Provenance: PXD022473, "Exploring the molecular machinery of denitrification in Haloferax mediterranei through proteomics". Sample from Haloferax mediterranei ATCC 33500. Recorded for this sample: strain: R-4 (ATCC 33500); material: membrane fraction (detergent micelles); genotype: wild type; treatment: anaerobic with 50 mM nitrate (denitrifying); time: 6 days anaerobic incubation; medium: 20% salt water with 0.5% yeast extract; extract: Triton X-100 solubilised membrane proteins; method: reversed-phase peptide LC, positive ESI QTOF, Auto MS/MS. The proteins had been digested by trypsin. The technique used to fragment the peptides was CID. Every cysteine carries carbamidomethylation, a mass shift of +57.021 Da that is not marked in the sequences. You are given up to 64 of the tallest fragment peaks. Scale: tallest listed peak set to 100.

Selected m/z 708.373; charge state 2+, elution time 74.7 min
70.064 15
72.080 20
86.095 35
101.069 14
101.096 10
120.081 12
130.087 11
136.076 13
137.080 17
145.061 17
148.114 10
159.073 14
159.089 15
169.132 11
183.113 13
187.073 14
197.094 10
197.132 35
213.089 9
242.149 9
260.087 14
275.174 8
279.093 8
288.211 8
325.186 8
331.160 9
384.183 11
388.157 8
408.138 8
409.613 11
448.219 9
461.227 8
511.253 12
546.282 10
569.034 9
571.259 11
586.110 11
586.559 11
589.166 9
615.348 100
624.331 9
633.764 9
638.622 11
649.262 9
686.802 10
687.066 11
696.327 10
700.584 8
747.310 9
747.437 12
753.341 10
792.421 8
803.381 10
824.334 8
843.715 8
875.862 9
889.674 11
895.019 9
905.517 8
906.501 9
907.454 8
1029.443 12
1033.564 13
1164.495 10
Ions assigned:
mz,ion
275.174,y3
546.282,y6
792.421,y8
905.517,y9
1033.564,y11
615.348,y13²⁺
187.073,b2
511.253,b6
624.331,b7
130.087,y1-NH3
242.149,internal-GAL
325.186,internal-PVGA
70.064,immonium P
72.080,immonium V
86.095,immonium L/I
120.081,immonium F
Best match: GEPVGALFVVGDAGK
Confidence: probable, 90%
Modified residues: none; Chemical formula: C64H102N16O20; Matched intensity: 36%; Cleavages seen: 6 of 14; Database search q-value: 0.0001; From protein: Diadenylate cyclase (dacZ, I3R5F0); Location: 143-157; Stretches of unproven order: G1-E2, P3-V4, G5-A6, F8-V9, V10-D12, A13-K15